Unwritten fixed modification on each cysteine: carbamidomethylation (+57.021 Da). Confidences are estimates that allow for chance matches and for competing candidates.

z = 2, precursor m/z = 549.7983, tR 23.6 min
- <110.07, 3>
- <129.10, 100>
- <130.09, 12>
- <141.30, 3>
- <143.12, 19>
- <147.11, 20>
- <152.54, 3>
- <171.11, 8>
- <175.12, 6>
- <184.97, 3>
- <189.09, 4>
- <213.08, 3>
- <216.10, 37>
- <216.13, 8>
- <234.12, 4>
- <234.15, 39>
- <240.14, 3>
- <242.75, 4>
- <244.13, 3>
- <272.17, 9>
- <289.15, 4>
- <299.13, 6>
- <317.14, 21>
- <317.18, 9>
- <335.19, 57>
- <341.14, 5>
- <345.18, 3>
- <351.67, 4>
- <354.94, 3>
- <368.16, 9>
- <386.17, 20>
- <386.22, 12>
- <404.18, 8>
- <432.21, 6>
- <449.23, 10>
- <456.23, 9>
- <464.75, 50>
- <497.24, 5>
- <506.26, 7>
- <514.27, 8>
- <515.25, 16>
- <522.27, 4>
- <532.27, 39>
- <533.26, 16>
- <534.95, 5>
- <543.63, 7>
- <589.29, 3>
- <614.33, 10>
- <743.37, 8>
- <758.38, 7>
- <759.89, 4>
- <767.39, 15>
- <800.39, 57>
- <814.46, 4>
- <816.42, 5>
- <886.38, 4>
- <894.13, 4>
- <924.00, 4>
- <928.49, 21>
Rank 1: AVKGEVEGPGR
ID confidence: 99%
Other candidates: none close
Modifications: none; Elemental formula: C46H79N15O16; Precursor error: -0.8 ppm; Explained intensity: 26%; Cleavages seen: 7 of 10; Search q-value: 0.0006; From protein: Periaxin (Prx, O55103); Protein's organism: Mus musculus; Observed mass: 1097.582 Da; Order not fixed by the main ion series: A1-V2, G8-G10
Explained peaks: 143.12 -> a2; 171.11 -> b2; 175.12 -> y1; 341.14 -> internal-EGPG; 386.22 -> y4; 456.23 -> y9-NH3²⁺; 464.75 -> y9²⁺; 515.25 -> y5; 614.33 -> y6; 743.37 -> y7; 800.39 -> y8

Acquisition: The sample under study is from Mus musculus. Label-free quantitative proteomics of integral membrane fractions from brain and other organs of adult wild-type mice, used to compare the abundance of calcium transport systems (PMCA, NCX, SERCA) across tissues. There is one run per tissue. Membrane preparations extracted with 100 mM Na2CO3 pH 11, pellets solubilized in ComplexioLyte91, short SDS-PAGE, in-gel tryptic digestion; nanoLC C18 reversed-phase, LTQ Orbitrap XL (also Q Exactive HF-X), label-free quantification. Conditions of this sample: genotype: wild type; material: lung; extract: integral membrane fraction (carbonate-extracted); time: adult. Proteolysis was carried out with trypsin.